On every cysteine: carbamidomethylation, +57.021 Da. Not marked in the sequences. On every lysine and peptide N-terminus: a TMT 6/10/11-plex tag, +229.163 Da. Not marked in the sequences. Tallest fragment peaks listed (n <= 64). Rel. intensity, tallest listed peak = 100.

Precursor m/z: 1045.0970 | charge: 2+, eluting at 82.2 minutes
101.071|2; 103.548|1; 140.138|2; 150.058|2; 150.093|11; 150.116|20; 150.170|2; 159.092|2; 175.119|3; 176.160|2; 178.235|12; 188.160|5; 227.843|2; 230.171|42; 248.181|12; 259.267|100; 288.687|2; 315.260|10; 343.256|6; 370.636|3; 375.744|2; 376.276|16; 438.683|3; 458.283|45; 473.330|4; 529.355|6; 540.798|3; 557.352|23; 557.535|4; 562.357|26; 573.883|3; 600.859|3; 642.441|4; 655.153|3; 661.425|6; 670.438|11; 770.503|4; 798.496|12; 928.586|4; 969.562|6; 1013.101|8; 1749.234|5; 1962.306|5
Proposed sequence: IDVIQGNQM[Oxidation]ALVWK (confidence 99%)
Modifications: oxidation on M9 | Precursor error: -0.6 ppm | Explained intensity: 52% | Cleavages seen: 9 of 13 | Protein match: Spore coat protein I (cotI, O34656) | Location: 48-61 | Protein's organism: Bacillus subtilis | Order taken from the database: G6-N7, Q8-L11
Ion assignments: 376.276 = y1, 562.357 = y2, 661.425 = y3, 343.256 = b1, 458.283 = b2, 557.352 = b3, 670.438 = b4, 798.496 = b5, 969.562 = b7, 928.586 = y6-CH4SO, 315.260 = a1, 529.355 = a3, 642.441 = a4, 770.503 = a5, 1013.101 = prec-CH4SO 2+, 101.071 = Q immonium, 159.092 = W immonium, 230.171 = tag ion

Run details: Taxon: Bacillus subtilis PY79. The sample: strain: PY79; material: mature spores; extract: high pH reversed-phase peptide fraction; fraction: 7. The protease used was trypsin. For these measurements the instrument was Orbitrap Fusion.